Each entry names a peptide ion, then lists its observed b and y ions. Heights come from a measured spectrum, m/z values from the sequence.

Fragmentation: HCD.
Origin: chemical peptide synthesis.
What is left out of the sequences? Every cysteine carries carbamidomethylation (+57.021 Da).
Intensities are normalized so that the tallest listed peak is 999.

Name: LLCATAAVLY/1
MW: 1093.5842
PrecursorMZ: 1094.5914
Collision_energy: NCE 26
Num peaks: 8
295.165 30 y2
387.206 80 b3
458.243 70 b4
559.291 80 b5
630.328 240 b6
701.365 729 b7
800.433 999 b8
913.518 260 b9

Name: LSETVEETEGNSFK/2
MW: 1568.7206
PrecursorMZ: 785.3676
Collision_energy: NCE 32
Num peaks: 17
147.113 50 y1
201.123 290 b2
294.181 70 y2
330.166 100 b3
381.213 130 y3
431.214 140 b4
495.256 80 y4
530.282 20 b5
552.278 330 y5
681.320 190 y6
782.368 390 y7
911.411 410 y8
1040.453 999 y9
1139.521 370 y10
1240.569 300 y11
1369.612 90 y12
1456.644 100 y13

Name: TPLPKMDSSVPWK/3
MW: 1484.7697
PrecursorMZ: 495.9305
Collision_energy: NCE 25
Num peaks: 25
147.113 50 y1
199.108 140 b2
215.626 20 y3++
312.192 80 b3
333.192 30 y2
392.207 40 b7++
430.245 350 y3
435.723 10 b8++
479.239 20 b9++
528.773 20 b10++
529.313 40 y4
537.340 20 b5
539.273 60 y9++
587.800 999 y10++
616.345 60 y5
644.342 500 y11++
692.868 300 y12++
703.377 80 y6
783.407 10 b7
818.404 60 y7
949.445 60 y8
957.471 40 b9
1056.539 20 b10
1077.540 10 y9
1174.593 20 y10